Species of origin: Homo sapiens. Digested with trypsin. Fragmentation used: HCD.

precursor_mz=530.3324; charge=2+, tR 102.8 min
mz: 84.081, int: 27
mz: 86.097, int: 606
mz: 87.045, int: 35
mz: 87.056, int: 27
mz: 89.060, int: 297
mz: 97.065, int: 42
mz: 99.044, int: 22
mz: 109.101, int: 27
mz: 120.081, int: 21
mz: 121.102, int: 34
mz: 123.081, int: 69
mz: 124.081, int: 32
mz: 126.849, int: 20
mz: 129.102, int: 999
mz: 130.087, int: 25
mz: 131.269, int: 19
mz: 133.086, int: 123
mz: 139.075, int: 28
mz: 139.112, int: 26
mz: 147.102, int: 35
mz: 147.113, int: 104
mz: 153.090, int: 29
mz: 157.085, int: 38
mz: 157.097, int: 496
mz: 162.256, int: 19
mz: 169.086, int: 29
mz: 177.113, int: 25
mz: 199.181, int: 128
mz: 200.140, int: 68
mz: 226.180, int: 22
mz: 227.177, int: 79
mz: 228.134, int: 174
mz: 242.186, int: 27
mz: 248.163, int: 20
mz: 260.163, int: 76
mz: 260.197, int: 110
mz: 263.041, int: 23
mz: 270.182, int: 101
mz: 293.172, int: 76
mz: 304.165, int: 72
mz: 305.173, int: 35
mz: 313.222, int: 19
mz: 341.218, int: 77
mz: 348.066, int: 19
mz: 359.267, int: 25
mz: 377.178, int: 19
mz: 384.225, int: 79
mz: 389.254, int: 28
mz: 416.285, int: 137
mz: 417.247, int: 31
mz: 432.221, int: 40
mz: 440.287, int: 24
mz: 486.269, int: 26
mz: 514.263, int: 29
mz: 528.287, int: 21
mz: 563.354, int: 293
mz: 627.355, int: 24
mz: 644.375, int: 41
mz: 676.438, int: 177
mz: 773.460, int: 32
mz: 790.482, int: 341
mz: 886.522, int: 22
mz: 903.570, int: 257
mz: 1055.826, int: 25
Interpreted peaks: y1 = 147.113 | y2 = 260.197 | y3 = 359.267 | y4 = 416.285 | y5 = 563.354 | y6 = 676.438 | y7 = 790.482 | y8 = 903.570 | b1 = 157.097 | b2 = 270.182 | b3 = 384.225 | b5 = 644.375 | y1-NH3 = 130.087 | y7-NH3 = 773.460 | b5-NH3 = 627.355 | a1 = 129.102 | a2 = 242.186 | LN-CO internal = 200.140 | LN internal = 228.134 | FGV internal = 304.165 | LNI internal = 341.218 | IFGV internal = 417.247 | NIFG internal = 432.221 | immonium K-NH3 = 84.081 | immonium L/I = 86.097 | immonium N = 87.056 | immonium F = 120.081
Interpretation: [Carbamyl]-ILNIFGVIK
Match confidence: 99%
Molecular formula: C51H86N12O12; Theoretical neutral mass: 1058.6488 Da; Mass error: +1.3 ppm; Intensity explained: 73%; Source protein: Transferrin receptor protein 1 (TFRC, P02786); Neutral mass: 1058.650 Da